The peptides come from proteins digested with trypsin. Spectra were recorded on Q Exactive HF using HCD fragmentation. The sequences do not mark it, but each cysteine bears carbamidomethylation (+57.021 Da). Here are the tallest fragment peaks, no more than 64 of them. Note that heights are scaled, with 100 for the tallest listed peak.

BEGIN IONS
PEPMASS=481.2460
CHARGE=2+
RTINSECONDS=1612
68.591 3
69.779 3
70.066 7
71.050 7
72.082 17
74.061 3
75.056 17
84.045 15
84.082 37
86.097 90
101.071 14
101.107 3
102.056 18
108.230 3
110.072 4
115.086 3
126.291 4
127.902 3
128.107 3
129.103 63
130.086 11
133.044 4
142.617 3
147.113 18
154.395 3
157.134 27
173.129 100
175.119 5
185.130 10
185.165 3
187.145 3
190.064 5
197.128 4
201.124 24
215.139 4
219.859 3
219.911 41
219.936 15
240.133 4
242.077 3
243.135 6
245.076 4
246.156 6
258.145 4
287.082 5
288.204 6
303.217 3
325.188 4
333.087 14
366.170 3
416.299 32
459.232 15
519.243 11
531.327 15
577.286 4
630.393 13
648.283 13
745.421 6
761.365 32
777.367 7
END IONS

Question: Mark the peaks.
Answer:
imm(V) 72.082
a1 74.061
imm(E-H2O) 84.045
imm(K-NH3) 84.082
imm(L/I) 86.097
imm(K) 101.107
imm(E) 102.056
y1-H2O 129.103
y1-NH3 130.086
y1 147.113
a2 173.129
b2 201.124
internal-LE-CO 215.139
internal-LE 243.135
y2-H2O 258.145
y4 519.243
y5 648.283
y6 761.365

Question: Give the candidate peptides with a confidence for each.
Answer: TVLEENEK [strong]

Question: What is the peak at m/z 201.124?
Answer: The annotation at m/z 201.124 is b2, which stands for the first 2 residues (TV), charge 1+.

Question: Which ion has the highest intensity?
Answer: For m/z 173.129, the assignment is a2: the first 2 residues (TV), charge 1+, minus CO.